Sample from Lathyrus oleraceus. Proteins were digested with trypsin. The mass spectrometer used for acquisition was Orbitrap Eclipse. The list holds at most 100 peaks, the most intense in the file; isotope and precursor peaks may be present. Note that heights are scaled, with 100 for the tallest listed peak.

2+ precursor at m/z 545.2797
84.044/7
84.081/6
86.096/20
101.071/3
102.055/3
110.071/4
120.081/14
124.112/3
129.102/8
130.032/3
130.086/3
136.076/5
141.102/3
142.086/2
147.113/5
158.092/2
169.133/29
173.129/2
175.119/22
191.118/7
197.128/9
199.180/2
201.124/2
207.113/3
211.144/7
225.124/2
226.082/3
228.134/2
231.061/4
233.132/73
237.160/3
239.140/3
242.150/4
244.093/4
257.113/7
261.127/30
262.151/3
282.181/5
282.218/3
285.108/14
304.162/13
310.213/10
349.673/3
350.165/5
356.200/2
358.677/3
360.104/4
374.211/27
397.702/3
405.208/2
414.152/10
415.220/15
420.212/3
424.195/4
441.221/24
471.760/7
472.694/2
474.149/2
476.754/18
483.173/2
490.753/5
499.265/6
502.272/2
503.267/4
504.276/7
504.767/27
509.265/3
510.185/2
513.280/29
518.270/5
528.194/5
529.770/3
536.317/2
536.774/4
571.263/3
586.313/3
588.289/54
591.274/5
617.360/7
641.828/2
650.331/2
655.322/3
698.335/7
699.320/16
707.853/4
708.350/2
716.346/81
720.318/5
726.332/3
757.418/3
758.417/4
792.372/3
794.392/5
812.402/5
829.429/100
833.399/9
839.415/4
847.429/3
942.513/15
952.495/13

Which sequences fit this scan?
M[+15.9949]LLQFHER (99%)

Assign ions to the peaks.
175.119 -> y1, 304.162 -> y2, 441.221 -> y3, 588.289 -> y4, 716.346 -> y5, 358.677 -> y5++, 829.429 -> y6, 415.220 -> y6++, 942.513 -> y7, 471.760 -> y7++, 261.127 -> b2, 374.211 -> b3, 502.272 -> b4, 158.092 -> y1-NH3, 424.195 -> y3-NH3, 571.263 -> y4-NH3, 698.335 -> y5-H2O, 699.320 -> y5-NH3, 349.673 -> y5-H2O++, 350.165 -> y5-NH3++, 812.402 -> y6-NH3, 197.128 -> b2-CH4SO, 310.213 -> b3-CH4SO, 356.200 -> b3-H2O, 233.132 -> a2, 513.280 -> prec-CH4SO++, 242.150 -> int LQ, 84.044 -> immonium E-H2O, 86.096 -> immonium L/I, 101.071 -> immonium Q, 102.055 -> immonium E, 110.071 -> immonium H, 120.081 -> immonium F

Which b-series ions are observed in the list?
b2, b3 and b4.

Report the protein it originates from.
Beta-glucosidase-like sfr2 (KIW84_040807, A0A9D4X830, Pisum sativum), residues 431 to 438.